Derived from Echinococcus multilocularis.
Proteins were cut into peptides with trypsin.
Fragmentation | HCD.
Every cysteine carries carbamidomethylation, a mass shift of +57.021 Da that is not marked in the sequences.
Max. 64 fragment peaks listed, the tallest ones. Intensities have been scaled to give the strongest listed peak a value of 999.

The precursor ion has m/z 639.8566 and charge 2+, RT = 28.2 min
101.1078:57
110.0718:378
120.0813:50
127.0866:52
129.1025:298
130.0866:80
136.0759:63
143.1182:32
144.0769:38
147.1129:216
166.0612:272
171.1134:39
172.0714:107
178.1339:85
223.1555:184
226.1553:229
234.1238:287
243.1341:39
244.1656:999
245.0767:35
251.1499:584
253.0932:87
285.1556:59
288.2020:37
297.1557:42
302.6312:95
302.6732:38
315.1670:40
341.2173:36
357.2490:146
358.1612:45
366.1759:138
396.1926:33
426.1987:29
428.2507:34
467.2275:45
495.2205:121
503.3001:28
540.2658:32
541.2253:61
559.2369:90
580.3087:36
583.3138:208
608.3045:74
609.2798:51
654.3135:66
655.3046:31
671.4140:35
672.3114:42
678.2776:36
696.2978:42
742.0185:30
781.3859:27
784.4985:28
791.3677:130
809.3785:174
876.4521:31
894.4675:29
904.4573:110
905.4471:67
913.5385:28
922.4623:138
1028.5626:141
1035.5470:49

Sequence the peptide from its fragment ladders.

A neutral mass of 1277.699 Da follows from the precursor at m/z 639.8566 with charge 2+.

y-ion ladder, read starting at the C-terminus, from H2O plus a proton (19.018):
y1 147.1129: +128.0951 = K
y2 244.1656: +97.0527 = P
y3 357.2490: +113.0834 = L/I
y ion 671.4140: +314.1650 = a gap (could be K + W, in either order)
y ion 784.4985: +113.0845 = L/I
y ion 913.5385: +129.0400 = E
y ion 1028.5626: +115.0241 = D
Gap from the last y ion to MH+: 250.14 = a gap (could be H + L/I, in either order)

The b series is read from the N-terminus and starts from a proton (1.007):
b2 251.1499: +250.1426 = a gap (could be H + L/I, in either order)
b3 366.1759: +115.0260 = D
b4 495.2205: +129.0446 = E
b5 608.3045: +113.0840 = L/I
b7 809.3785: +201.0740 = a gap (could be N + S, in either order)
b8 922.4623: +113.0838 = L/I
b9 1035.5470: +113.0847 = L/I
The whole peptide (MH+ - H2O) lies 225.15 above the last b ion, matching a gap (could be K + P, in either order)

That gives (250.1426 Da)DEL(201.0740 Da)LLPK; these steps do not settle the rest. L stands for leucine or isoleucine, which have the same mass.

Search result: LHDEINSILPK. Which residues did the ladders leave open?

- LH: calculated 250.143, observed 250.1426
- NS: calculated 201.075, observed 201.0740
Calculated mass 1277.698 Da; observed 1277.699 Da.

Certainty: 99%
Identified fragments:
- y2, 244.17
- b2, 251.15
- immonium H, 110.07
- y1-H2O, 129.10
- y2-H2O, 226.16
- y1, 147.11
- y10^2, 583.31
- a2, 223.16
- b7, 809.38
- y3, 357.25
- y9, 1028.56
- b3, 366.18
- b8, 922.46
- b7-H2O, 791.37
- b4, 495.22
- b8-H2O, 904.46
- int. HD, 253.09
- y1-NH3, 130.09
- b5, 608.30
- immonium K, 101.11
- b9, 1035.55
- int. DEI, 358.16
- a4, 467.23
- int. INS-H2O, 297.16
- int. INS, 315.17
- int. EI, 243.13
- a5, 580.31
- y6, 671.41
- int. DE, 245.08
- int. INSI, 428.25
- a8, 894.47
- y7, 784.50
- y8, 913.54
- a7, 781.39